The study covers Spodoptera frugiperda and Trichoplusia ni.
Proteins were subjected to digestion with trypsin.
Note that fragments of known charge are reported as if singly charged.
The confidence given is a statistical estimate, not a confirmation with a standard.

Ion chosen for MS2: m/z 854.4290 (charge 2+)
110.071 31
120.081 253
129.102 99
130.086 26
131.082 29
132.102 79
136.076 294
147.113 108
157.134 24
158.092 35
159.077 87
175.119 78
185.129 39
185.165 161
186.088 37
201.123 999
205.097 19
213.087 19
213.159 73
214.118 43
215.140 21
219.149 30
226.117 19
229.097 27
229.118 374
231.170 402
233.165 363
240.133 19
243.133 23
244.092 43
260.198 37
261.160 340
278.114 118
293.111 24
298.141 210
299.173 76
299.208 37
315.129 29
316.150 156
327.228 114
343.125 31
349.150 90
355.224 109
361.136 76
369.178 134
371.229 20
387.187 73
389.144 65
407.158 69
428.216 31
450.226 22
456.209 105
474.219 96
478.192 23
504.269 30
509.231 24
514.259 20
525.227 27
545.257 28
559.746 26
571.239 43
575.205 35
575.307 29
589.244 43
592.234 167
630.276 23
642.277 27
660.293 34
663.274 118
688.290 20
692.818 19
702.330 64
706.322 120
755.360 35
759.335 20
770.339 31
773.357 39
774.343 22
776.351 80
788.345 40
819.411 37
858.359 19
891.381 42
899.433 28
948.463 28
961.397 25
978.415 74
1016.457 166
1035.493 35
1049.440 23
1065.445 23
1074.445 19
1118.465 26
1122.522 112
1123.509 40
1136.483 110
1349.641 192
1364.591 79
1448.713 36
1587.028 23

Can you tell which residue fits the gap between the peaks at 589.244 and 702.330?
The spacing of 113.086 matches leucine or isoleucine (L/I), whose residue mass is 113.084.

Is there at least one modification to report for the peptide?
None.

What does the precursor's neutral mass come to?
Computed: 1706.843 Da. Method: (m/z − 1.00728) × 2.

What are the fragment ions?
| m/z | ion |
|---|---|
| 132.102 | y1+ +L |
| 231.170 | y2+ +V |
| 229.118 | b2+ +DI |
| 316.150 | b3+ +S |
| 387.187 | b4+ +A |
| 474.219 | b5+ +S |
| 589.244 | b6+ +D |
| 702.330 | b7+ +L |
| 1016.457 | b10+ +ANE |
| 1364.591 | b13+ +YNA |
| 213.159 | y2-H2O+ |
| 298.141 | b3-H2O+ |
| 369.178 | b4-H2O+ |
| 456.209 | b5-H2O+ |
| 571.239 | b6-H2O+ |
| 755.360 | b8-H2O+ |
| 201.123 | a2+ |
| 131.082 | int. SA-CO |
| 157.134 | int. LA-CO |
| 158.092 | int. AN-CO |
| 159.077 | int. SA |
| 185.129 | int. LA |
| 186.088 | int. AN |
| 244.092 | int. NE |
| 278.114 | int. YN |
| 293.111 | int. EY |
| 299.173 | int. LAN |
| 315.129 | int. ANE |
| 349.150 | int. YNA |
| 361.136 | int. SASD |
| 389.144 | int. NEY-H2O |
| 407.158 | int. NEY |
| 428.216 | int. LANE |
| 478.192 | int. ANEY |
| 136.076 | Imm-Y |

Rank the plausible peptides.
DISASDLANEYNALVL
Certainty: secure

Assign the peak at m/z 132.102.
What appears at m/z 132.102 is y1+, namely the last residue (L), charge 1+.

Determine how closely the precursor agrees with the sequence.
The m/z should be 854.4254 in theory, so the error is +4.2 ppm.

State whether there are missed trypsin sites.
The peptide contains none.

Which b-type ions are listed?
b2, b3, b4, b5, b6, b7, b10 and b13.